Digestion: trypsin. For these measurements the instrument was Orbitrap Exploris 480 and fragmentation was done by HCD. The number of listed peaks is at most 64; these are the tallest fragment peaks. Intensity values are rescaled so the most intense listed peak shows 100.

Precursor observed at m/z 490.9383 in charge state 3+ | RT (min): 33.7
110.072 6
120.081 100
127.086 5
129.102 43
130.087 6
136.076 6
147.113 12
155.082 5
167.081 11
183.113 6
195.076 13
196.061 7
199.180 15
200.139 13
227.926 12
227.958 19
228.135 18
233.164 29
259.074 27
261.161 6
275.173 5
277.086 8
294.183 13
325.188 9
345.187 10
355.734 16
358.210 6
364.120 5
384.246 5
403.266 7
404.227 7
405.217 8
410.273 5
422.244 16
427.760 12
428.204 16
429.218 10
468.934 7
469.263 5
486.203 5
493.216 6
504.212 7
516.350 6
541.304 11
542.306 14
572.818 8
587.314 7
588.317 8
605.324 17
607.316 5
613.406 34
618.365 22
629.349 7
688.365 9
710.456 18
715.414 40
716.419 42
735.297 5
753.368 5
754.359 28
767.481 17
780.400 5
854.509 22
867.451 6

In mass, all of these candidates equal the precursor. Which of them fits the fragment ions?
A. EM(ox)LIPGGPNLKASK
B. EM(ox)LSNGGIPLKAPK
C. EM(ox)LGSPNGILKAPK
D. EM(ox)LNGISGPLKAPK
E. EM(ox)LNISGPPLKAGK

Option E. Totals of matched b and y ions: 2 for A, 2 for B, 2 for C, 5 for D and 13 for E.

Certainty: 99%
Fragment annotation:
* 147.113 = y1
* 275.173 = y3
* 403.266 = y4
* 516.350 = y5
* 613.406 = y6
* 710.456 = y7
* 355.734 = y7²⁺
* 767.481 = y8
* 384.246 = y8²⁺
* 854.509 = y9
* 427.760 = y9²⁺
* 277.086 = b2
* 504.212 = b4
* 129.102 = y1-H2O
* 130.087 = y1-NH3
* 259.074 = b2-H2O
* 486.203 = b4-H2O